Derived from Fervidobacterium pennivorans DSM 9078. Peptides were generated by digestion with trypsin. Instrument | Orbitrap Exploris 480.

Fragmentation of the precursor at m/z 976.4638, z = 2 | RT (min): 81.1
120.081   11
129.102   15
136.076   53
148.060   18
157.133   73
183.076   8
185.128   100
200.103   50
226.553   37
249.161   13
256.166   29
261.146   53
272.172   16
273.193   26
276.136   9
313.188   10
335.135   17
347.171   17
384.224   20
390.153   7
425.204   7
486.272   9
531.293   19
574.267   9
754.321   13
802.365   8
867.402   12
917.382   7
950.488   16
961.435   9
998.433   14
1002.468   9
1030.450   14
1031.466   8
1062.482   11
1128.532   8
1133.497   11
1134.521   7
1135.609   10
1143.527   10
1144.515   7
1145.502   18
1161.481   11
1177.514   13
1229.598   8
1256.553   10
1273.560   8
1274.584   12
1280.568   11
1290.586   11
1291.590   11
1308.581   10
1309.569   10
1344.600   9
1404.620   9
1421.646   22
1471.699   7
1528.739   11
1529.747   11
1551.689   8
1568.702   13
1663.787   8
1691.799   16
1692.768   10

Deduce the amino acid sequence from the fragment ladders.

For precursor m/z 976.4638 and charge 2+: neutral mass 1950.913 Da.

From a start of water plus a proton (19.018), the y ions read from the C-terminal end:
y1 148.060: +129.042 = E
y2 261.146: +113.086 = L/I
y? 961.435: +700.289 = a gap, not read here
y? 1062.482: +101.047 = T
y? 1177.514: +115.032 = D
y? 1290.586: +113.072 = L/I
y? 1421.646: +131.060 = M
y? 1568.702: +147.056 = F
From the end of the y ladder to the whole peptide (MH+): 383.22 = a gap, not read here

b ladder, read from the N-terminal end, beginning with a proton (1.007):
b2 185.128: +184.121 = a gap consistent with A + L/I
b3 256.166: +71.038 = A
b4 384.224: +128.058 = Q
b5 531.293: +147.069 = F
b? 1229.598: +698.305 = a gap, not read here
b? 1471.699: +242.101 = a gap consistent with N + Q
b? 1528.739: +57.040 = G
b? 1691.799: +163.060 = Y
Remaining mass between the last b ion and MH+ - H2O: 242.11 = a gap consistent with E + L/I, or N + Q

b 1229.598 plus y 961.435 differs from the neutral mass plus two protons by 238.11 = a gap consistent with H + T

These singly charged ions give only part of the sequence: [184.121]AQFMLDT[238.11][242.101]GYLE. Each L may be isoleucine.

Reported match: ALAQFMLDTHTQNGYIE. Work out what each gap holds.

- AL: calculated 184.121, observed 184.121
- HT: calculated 238.107, observed 238.11
- QN: calculated 242.102, observed 242.101
Its calculated mass is 1950.915 Da, and the precursor gives 1950.913.

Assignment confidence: 0.99
Marked peaks:
120.08: Imm-F
136.08: Imm-Y
148.06: y1+
157.13: a2+
185.13: b2+
200.10: internal-AQ
256.17: b3+
261.15: y2+
276.14: internal-QF
313.19: internal-LAQ
335.14: internal-NGY
347.17: internal-AQF
384.22: b4+
531.29: b5+
961.44: y8+
1062.48: y9+
1177.51: y10+
1229.60: b11+
1273.56: y11-NH3+
1290.59: y11+
1291.59: y11+ iso1
1404.62: y12-NH3+
1421.65: y12+
1471.70: b13+
1528.74: b14+
1529.75: b14+ iso1
1551.69: y13-NH3+
1568.70: y13+
1663.79: a15+
1691.80: b15+